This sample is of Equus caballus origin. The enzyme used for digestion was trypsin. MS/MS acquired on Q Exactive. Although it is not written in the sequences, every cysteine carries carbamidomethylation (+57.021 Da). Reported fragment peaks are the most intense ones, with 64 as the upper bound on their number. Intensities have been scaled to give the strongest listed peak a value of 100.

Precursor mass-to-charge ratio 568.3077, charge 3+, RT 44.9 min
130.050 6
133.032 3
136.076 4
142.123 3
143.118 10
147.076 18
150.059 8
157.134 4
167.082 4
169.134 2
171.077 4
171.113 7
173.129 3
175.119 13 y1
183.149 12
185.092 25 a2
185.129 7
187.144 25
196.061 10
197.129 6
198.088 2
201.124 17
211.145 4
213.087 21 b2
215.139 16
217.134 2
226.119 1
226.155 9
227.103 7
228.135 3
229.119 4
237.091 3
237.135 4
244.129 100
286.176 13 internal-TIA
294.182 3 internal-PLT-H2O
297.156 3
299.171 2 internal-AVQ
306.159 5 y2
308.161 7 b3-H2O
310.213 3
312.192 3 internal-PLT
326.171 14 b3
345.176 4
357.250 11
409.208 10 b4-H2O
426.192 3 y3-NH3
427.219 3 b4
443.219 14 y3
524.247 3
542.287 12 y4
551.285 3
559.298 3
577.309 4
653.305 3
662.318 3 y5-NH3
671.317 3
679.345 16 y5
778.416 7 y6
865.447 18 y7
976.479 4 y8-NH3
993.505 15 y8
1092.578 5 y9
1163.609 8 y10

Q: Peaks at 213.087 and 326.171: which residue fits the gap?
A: The residue matching the gap of 113.084 is leucine or isoleucine (L/I), residue mass 113.084.

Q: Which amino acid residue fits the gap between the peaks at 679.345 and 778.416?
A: That is a gap of 99.071, so it matches valine (V) (residue mass 99.068).

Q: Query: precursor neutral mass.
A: The value is 1701.901 Da, the product of (m/z − 1.00728) and 3.

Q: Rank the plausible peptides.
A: DPLTIAVQSVHVHMR
ID confidence: 99%

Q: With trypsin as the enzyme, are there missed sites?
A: No site was missed.